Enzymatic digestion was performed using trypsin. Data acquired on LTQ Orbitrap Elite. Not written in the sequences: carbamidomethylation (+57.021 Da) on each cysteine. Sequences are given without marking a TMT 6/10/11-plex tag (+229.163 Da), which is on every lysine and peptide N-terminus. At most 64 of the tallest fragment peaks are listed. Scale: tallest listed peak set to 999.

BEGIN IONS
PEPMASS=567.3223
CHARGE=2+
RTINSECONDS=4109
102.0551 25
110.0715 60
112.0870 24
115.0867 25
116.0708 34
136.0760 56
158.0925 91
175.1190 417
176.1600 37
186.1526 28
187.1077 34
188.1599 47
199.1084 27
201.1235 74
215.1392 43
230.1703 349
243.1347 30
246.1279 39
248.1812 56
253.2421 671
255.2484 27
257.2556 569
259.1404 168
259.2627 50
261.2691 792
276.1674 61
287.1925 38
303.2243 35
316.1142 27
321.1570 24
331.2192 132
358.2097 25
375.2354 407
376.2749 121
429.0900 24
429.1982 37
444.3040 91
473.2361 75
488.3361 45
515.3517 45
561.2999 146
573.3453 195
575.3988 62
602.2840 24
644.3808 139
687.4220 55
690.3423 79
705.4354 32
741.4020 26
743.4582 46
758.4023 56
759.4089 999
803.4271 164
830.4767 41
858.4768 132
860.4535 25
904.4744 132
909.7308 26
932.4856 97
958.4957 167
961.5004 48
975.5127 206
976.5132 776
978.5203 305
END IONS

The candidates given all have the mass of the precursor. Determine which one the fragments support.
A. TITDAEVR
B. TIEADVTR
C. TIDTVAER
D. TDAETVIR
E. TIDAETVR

Choice B, TIEADVTR. For the b and y ions, the match counts are 6 for A, 12 for B, 6 for C, 3 for D and 8 for E.

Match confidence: 0.99
Ion assignments: 102.06 = Imm-E, 112.09 = Imm-R-NH3, 158.09 = y1-NH3, 175.12 = y1, 230.17 = tag ion, 259.14 = y2-NH3, 276.17 = y2, 303.22 = a1, 316.11 = int(EAD), 331.22 = b1, 358.21 = y3-NH3, 375.24 = y3, 429.20 = int(IEAD), 444.30 = b2, 473.24 = y4-NH3, 561.30 = y5, 573.35 = b3, 644.38 = b4, 690.34 = y6, 741.40 = b5-H2O, 759.41 = b5, 803.43 = y7, 858.48 = b6